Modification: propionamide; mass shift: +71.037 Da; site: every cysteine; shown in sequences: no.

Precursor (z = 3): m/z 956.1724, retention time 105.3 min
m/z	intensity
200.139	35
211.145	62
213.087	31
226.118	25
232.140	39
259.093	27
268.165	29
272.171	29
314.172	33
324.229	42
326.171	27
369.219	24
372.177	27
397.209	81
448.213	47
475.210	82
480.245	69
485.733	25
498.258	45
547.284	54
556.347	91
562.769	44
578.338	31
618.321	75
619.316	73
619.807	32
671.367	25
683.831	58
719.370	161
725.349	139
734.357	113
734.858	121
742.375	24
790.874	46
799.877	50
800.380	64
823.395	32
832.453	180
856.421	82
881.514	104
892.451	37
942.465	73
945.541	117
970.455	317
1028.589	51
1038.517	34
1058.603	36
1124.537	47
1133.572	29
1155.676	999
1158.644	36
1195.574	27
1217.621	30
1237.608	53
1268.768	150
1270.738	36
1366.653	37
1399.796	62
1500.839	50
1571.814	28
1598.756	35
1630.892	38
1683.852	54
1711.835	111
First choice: CGSRPPPGFPGLETMLPLLLTAVSEGR, 99%
Modified residues: only the fixed ones
Elemental formula: C127H208N34O37S2
Monoisotopic mass: 2865.4881 Da
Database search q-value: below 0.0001
Organism: Homo sapiens
Precursor neutral mass: 2865.495 Da
Order taken from the database: C1-R4, P5-G8, P10-G11, S24-E25, G26-R27
Fragment assignments:
m/z 232.14: y2
m/z 448.21: y4
m/z 547.28: y5
m/z 618.32: y6
m/z 719.37: y7
m/z 832.45: y8
m/z 945.54: y9
m/z 1058.60: y10
m/z 1155.68: y11
m/z 578.34: y11^2
m/z 1268.77: y12
m/z 1399.80: y13
m/z 1500.84: y14
m/z 475.21: b4
m/z 823.40: b8
m/z 970.46: b9
m/z 485.73: b9^2
m/z 1124.54: b11
m/z 562.77: b11^2
m/z 1237.61: b12
m/z 619.32: b12^2
m/z 1366.65: b13
m/z 683.83: b13^2
m/z 734.36: b14^2
m/z 1598.76: b15
m/z 799.88: b15^2
m/z 1711.84: b16
m/z 856.42: b16^2
m/z 725.35: b14-H2O^2
m/z 790.87: b15-H2O^2
m/z 942.47: a9
m/z 211.15: int(LP)
m/z 268.17: int(PGL)
m/z 324.23: int(LPL)
m/z 397.21: int(PGLE)
m/z 498.26: int(PGLET)
m/z 734.86: b14^2+i
m/z 800.38: b15^2+i

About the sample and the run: Taxonomy: Homo sapiens. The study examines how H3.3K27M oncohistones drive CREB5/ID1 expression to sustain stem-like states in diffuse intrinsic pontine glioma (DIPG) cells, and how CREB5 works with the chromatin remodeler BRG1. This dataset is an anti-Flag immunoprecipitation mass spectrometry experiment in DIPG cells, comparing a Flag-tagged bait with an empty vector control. Peptides were produced with trypsin as the protease. The instrument in this experiment was Q Exactive HF; ions were fragmented by HCD.